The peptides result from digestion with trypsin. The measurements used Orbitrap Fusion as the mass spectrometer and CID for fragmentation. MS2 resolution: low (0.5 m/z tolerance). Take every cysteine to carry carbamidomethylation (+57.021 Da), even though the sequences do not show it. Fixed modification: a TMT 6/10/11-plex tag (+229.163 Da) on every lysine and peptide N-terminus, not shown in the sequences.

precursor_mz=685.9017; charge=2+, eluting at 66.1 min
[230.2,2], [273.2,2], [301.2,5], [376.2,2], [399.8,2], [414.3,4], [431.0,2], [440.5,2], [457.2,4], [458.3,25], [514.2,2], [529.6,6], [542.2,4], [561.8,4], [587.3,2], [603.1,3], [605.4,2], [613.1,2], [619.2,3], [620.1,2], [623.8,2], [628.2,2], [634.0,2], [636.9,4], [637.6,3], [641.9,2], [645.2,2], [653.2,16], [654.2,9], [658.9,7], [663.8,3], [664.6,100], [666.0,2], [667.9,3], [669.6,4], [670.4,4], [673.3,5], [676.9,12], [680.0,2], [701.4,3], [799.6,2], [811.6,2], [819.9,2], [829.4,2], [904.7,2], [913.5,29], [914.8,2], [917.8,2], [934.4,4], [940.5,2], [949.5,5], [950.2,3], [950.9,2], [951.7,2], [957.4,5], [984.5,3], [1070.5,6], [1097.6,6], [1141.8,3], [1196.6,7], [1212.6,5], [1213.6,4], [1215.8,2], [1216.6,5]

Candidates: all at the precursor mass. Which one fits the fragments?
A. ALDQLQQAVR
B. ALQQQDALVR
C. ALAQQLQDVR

ALQQQDALVR, option B. b and y ions that find a matching peak: 7 for A, 13 for B and 7 for C.

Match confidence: 99%
Peak assignments:
* 301.2 = b1
* 414.3 = b2
* 458.3 = y4
* 542.2 = b3
* 653.2 = b4-NH3
* 670.4 = b4
* 676.9 = parent-H2O²⁺
* 701.4 = y6
* 829.4 = y7
* 913.5 = b6
* 957.4 = y8
* 984.5 = b7
* 1070.5 = y9
* 1097.6 = b8
* 1196.6 = b9